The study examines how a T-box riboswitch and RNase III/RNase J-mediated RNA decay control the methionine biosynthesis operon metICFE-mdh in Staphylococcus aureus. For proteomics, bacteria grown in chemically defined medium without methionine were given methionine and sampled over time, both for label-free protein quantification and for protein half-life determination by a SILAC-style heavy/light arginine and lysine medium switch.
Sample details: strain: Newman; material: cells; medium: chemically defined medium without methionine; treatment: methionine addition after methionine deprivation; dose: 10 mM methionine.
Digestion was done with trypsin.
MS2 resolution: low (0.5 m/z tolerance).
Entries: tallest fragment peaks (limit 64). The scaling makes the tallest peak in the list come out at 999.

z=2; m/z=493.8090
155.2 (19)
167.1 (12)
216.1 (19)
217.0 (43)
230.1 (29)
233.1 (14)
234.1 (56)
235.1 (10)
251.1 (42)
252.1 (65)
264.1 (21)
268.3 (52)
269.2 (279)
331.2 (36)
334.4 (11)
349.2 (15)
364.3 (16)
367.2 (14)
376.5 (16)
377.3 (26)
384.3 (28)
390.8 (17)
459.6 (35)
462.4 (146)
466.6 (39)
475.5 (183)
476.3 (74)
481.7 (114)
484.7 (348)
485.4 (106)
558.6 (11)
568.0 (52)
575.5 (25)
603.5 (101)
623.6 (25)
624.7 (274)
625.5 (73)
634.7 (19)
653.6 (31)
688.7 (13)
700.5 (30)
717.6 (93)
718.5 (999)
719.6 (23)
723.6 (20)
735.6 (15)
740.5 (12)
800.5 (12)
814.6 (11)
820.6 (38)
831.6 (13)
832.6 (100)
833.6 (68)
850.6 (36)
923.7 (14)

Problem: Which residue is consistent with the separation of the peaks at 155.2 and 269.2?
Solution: The separation is 114.0, consistent with asparagine (N) at residue mass 114.0.

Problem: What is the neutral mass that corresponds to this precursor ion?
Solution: Mass (neutral) 985.603 Da, computed as (m/z − 1.00728) × 2.

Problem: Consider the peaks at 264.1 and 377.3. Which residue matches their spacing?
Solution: For a gap of 113.2, the match is leucine or isoleucine (L/I), with residue mass 113.1.

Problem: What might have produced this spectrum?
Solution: R(+10)PIILDNK(+8)
Estimated confidence: confident
Could also be: none

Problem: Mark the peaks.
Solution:
* 155.2 = y1
* 269.2 = y2
* 384.3 = y3
* 820.6 = y7
* 264.1 = b2
* 377.3 = b3
* 603.5 = b5
* 718.5 = b6
* 832.6 = b7
* 251.1 = y2-H2O
* 252.1 = y2-NH3
* 700.5 = b6-H2O
* 462.4 = a4
* 575.5 = a5
* 484.7 = p-H2O(2+)
* 719.6 = b6 M+1
* 833.6 = b7 M+1